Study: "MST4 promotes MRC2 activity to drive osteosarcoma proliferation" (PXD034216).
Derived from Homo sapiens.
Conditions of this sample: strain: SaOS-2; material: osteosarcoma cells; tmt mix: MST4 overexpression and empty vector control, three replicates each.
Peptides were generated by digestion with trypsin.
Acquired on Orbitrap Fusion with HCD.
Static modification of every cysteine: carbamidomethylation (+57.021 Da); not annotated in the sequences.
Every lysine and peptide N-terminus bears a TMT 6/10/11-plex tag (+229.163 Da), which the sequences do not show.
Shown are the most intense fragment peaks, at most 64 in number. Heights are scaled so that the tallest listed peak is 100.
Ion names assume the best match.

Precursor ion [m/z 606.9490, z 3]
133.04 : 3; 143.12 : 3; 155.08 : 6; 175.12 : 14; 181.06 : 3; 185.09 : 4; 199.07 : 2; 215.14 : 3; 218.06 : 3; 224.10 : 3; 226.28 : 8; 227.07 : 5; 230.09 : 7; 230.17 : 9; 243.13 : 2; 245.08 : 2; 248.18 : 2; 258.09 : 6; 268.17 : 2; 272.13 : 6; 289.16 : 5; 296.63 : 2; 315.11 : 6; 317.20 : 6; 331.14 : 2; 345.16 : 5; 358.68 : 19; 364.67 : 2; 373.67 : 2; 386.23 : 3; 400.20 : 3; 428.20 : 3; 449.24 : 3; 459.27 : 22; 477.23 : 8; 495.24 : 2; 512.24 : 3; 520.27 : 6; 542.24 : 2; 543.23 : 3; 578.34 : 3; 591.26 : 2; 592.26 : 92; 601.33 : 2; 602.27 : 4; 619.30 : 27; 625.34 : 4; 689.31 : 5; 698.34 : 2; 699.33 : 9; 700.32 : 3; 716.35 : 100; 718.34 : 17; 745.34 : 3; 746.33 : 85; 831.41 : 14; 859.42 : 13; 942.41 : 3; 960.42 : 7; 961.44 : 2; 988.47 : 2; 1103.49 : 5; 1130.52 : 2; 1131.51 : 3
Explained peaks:
m/z 175.12: y(1) +R
m/z 289.16: y(2) +N
m/z 459.27: y(4) +GL
m/z 619.30: y(5) +C
m/z 716.35: y(6) +P
m/z 358.68: y(6)^2+
m/z 960.42: y(8) +ED
m/z 1130.52: y(10) +GL
m/z 317.20: b(1) +S
m/z 477.23: b(2) +C
m/z 592.26: b(3) +D
m/z 689.31: b(4) +P
m/z 746.33: b(5) +G
m/z 859.42: b(6) +L
m/z 1103.49: b(8) +ED
m/z 272.13: y(2)-NH3
m/z 602.27: y(5)-NH3
m/z 699.33: y(6)-NH3
m/z 942.41: y(8)-H2O
m/z 449.24: a(2)
m/z 155.08: internal PG
m/z 215.14: internal LE-CO
m/z 218.06: internal CG
m/z 227.07: internal ED-H2O
m/z 230.09: internal PC-CO
m/z 243.13: internal LE
m/z 245.08: internal ED
m/z 258.09: internal PC
m/z 268.17: internal PGL
m/z 315.11: internal PCG
m/z 331.14: internal CGL
m/z 428.20: internal PCGL
m/z 512.24: internal PGLED
m/z 542.24: internal PCGLN
m/z 133.04: immonium C(cam)
m/z 230.17: tag ion
Interpretation: SCDPGLEDPCGLNR
Estimated confidence: secure, 99%
PTMs: only the fixed ones | Chemical formula: C70[13C]4H120N21[15N]O27S2 | Theoretical neutral mass: 1817.8239 Da | Error: +0.7 ppm | Bond coverage: 11 of 13 | From protein: Exportin-5 (XPO5, Q9HAV4) | Protein's organism: Homo sapiens | Precursor neutral mass: 1817.825 Da